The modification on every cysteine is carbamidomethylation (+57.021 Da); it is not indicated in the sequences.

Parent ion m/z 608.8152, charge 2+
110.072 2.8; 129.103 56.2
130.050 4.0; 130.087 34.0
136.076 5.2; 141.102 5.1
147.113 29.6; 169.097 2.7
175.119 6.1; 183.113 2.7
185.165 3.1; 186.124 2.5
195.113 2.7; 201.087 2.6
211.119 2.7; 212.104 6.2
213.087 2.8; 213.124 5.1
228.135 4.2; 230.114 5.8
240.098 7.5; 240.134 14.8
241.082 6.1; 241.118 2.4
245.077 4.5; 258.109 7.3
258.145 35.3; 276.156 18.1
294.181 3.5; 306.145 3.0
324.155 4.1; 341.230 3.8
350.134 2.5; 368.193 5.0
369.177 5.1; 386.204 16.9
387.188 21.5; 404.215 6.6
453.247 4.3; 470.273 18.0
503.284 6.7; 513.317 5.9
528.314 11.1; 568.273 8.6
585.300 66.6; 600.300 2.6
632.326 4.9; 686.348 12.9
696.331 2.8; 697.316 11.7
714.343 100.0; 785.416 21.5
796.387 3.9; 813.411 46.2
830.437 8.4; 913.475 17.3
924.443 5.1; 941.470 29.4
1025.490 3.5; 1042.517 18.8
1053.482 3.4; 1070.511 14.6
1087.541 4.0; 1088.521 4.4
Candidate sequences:
1. RALEDEVQEK [very high, 99%]
Modified residues: none | Chemical formula: C50H85N15O20 | Error: +5.2 ppm | From protein: Ciliary rootlet coiled-coil protein 2 (Crocc2, F6XLV1) | Protein's organism: Mus musculus | Order not shown by the fragments: R1-L3
Labelled peaks:
  129.10 y1-H2O
  130.09 y1-NH3
  147.11 y1
  211.12 b2-NH3
  228.14 internal VQ
  230.11 internal QE-CO
  240.10 internal QE-H2O
  245.08 internal ED
  258.11 internal QE
  258.15 y2-H2O
  276.16 y2
  341.23 b3
  386.20 y3-H2O
  387.19 y3-NH3
  404.22 y3
  453.25 b4-NH3
  470.27 b4
  503.28 y4
  568.27 b5-NH3
  585.30 b5
  600.30 precursor-NH3^2+
  632.33 y5
  686.35 a6
  696.33 b6-H2O
  697.32 b6-NH3
  714.34 b6
  785.42 a7
  796.39 b7-NH3
  813.41 b7
  913.48 a8
  924.44 b8-NH3
  941.47 b8
  1042.52 a9
  1053.48 b9-NH3
  1070.51 b9

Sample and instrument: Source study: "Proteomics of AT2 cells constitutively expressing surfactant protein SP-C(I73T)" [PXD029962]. Material from Mus musculus was analysed. The sample: strain: C57BL/6J; material: isolated lung alveolar type 2 cells; genotype: wild type (WT/CreERT). Enzymatic digestion was performed using trypsin. The measurements used Q Exactive HF as the mass spectrometer and HCD for fragmentation.